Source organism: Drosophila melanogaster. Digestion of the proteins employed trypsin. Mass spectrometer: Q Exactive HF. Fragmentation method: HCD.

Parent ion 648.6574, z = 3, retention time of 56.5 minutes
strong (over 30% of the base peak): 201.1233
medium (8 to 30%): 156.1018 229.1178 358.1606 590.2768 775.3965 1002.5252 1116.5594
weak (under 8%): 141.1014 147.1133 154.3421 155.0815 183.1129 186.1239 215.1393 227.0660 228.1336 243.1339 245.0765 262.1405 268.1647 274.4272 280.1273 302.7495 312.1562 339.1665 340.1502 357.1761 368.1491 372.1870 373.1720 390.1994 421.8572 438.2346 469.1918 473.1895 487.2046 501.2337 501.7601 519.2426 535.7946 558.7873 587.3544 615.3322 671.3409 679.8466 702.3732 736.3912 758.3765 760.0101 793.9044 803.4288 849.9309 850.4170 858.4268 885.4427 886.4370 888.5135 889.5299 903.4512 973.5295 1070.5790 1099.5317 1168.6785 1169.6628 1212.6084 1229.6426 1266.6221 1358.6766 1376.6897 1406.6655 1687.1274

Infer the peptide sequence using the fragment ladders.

For precursor m/z 648.6574 and charge 3+: neutral mass 1942.950 Da.

y ladder, starting at 19.018 for water plus a proton, read from the C-terminus:
y1 147.1133: +128.0955 = K
y2 262.1405: +115.0272 = D
y3 390.1994: +128.0589 = Q
y4 519.2426: +129.0432 = E
y5 590.2768: +71.0342 = A
y6 775.3965: +185.1197 = K(+57.02)
y7 903.4512: +128.0547 = Q
y8 1002.5252: +99.0740 = V
y9 1116.5594: +114.0342 = N
y10 1229.6426: +113.0832 = L/I
y11 1358.6766: +129.0340 = E
Last y ion to MH+: 585.28 = residues not identified by this step

We read the b series from the N-terminus, starting from a proton (1.007):
b2 229.1178: +228.1105 = a mass that would fit D + L/I, or E + V, or M + P
b3 358.1606: +129.0428 = E
b4 473.1895: +115.0289 = D

Across the two ladders, b 473.1895 to the complement of y 1358.6766: 113.10 = L/I

Together the steps give [228.1105 Da]EDLELNVQK[+57.0215]AEQDK, with each open stretch written as its mass. L = Leu or Ile.

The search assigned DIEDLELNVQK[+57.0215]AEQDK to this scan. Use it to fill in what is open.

228.1105: DI, 228.111 by calculation
Peptide mass: 1942.948 Da (calculated).

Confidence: 0.90
Fragment assignments: 147.11 -> y1, 201.12 -> a2, 215.14 -> int IE-CO, 227.07 -> int ED-H2O, 228.13 -> int LN, 229.12 -> b2, 243.13 -> int IE, 245.08 -> int ED, 262.14 -> y2, 339.17 -> int ELN-H2O, 340.15 -> b3-H2O, 357.18 -> int ELN, 358.16 -> b3, 372.19 -> y3-H2O, 373.17 -> y3-NH3, 390.20 -> y3, 473.19 -> b4, 487.20 -> int EDLE, 501.23 -> y4-H2O, 501.76 -> y8++, 519.24 -> y4, 558.79 -> y9++, 590.28 -> y5, 615.33 -> y10++, 671.34 -> y11-NH3++, 679.85 -> y11++, 736.39 -> y12++, 758.38 -> y6-NH3, 775.40 -> y6, 793.90 -> y13++, 858.43 -> y14++, 885.44 -> y7-H2O, 886.44 -> y7-NH3, 903.45 -> y7, 1002.53 -> y8, 1099.53 -> y9-NH3, 1116.56 -> y9, 1212.61 -> y10-NH3, 1229.64 -> y10, 1358.68 -> y11